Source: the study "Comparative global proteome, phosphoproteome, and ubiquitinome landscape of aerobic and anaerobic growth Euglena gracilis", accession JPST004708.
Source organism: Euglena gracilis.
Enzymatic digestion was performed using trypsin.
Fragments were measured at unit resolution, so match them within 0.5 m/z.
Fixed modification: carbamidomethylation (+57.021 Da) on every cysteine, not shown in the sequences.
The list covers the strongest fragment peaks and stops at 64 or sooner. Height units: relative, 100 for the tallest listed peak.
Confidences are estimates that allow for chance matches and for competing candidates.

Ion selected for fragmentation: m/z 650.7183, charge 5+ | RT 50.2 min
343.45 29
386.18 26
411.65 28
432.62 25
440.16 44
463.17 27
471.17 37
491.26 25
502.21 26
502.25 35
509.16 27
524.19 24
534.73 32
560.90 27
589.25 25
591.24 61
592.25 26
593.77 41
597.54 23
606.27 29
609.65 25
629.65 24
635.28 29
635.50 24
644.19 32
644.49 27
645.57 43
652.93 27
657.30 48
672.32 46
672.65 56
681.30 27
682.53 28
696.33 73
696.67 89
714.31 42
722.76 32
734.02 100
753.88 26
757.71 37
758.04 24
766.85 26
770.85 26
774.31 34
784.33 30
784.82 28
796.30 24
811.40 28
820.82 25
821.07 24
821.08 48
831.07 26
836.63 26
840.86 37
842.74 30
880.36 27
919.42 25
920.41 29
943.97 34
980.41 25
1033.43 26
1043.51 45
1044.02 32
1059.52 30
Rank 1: AVCM[Oxidation]ISNSTAIAEVFARIDHKFDLM[Oxidation]YSK
Probability correct: 0.90
Close rivals: -
Elemental formula: C142H225N37O44S3; Error: -3.6 ppm; Matched intensity: 27%; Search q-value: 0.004; Neutral mass: 3248.555 Da
Peak assignments:
591.24,b5
592.25,b5 isotope
629.65,y15^3+
657.30,y5
672.65,y16^3+
696.33,y17^3+
734.02,y18^3+
757.71,y19^3+
919.42,y7 or b17^2+
943.97,y15^2+
980.41,b9
1033.43,b10-H2O or b19^2+
1043.51,y17^2+